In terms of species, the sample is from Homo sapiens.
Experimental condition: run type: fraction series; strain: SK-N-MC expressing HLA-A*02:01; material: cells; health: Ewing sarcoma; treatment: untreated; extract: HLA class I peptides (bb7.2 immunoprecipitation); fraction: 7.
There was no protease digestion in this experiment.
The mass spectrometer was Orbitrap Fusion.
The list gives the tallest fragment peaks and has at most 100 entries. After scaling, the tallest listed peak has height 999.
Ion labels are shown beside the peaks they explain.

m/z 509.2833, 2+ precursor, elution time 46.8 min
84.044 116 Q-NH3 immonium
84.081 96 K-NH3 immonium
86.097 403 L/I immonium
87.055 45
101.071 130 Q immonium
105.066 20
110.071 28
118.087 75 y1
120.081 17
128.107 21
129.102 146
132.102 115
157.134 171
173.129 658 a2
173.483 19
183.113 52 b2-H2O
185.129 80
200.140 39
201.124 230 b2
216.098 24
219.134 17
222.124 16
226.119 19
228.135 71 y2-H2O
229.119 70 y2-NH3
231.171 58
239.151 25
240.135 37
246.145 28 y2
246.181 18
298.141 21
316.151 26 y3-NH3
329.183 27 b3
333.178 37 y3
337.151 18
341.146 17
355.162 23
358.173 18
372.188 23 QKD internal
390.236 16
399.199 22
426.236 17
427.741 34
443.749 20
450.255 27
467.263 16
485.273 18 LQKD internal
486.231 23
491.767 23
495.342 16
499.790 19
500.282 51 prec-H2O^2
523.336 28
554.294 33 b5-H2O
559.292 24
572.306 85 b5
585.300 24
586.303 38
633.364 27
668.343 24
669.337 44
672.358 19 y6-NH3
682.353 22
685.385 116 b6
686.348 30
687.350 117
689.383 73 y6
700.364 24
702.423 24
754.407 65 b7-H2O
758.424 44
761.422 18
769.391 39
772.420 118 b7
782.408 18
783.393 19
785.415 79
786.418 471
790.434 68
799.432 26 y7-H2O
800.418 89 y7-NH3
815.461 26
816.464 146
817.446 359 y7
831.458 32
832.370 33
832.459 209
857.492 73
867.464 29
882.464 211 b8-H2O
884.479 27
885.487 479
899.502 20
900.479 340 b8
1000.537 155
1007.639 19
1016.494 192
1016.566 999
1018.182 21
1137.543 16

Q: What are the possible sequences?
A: SLQKDLSQV
Reliability: near certain

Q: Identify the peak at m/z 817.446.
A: The ion y7 gives the peak at m/z 817.446; it corresponds to the last 7 residues (QKDLSQV), charge 1+.

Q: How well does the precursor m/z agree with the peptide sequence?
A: Theory gives m/z 509.2824; the error is then +1.8 ppm.

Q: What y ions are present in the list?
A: y1, y2, y3, y6 and y7.

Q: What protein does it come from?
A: A-kinase anchor protein 9 (AKAP9, Q99996), residues 2728 to 2736.